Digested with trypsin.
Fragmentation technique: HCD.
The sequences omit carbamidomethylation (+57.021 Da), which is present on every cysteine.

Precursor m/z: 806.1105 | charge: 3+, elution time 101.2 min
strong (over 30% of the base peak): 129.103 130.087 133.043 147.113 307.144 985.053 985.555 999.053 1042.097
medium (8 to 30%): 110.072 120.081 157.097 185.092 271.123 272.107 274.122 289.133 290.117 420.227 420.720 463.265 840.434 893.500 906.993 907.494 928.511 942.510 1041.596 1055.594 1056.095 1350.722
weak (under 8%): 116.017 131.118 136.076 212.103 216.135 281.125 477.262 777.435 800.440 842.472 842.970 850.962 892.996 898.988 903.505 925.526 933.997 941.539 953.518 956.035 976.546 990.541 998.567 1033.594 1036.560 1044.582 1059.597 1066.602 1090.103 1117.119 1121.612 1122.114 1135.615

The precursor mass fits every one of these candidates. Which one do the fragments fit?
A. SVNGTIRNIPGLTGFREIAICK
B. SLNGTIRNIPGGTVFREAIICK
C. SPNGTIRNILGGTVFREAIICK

Answer: C

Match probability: 99%
Assigned peaks: 147.113 y1, 307.144 y2, 420.227 y3, 1036.560 y8, 1350.722 y12, 1059.597 y19^2, 185.092 b2, 840.434 b8, 420.720 b8^2, 953.518 b9, 477.262 b9^2, 1066.602 b10, 842.472 b16^2, 906.993 b17^2, 942.510 b18^2, 999.053 b19^2, 1055.594 b20^2, 129.103 y1-H2O, 130.087 y1-NH3, 289.133 y2-H2O, 290.117 y2-NH3, 281.125 b3-H2O, 933.997 b18-NH3^2, 990.541 b19-NH3^2, 157.097 a2, 925.526 a9, 800.440 precursor-NH3^3, 212.103 int PN, 274.122 int IC, 120.081 imm. F, 133.043 imm. C(cam), 842.970 b16^2 iso1, 907.494 b17^2 iso1, 1056.095 b20^2 iso1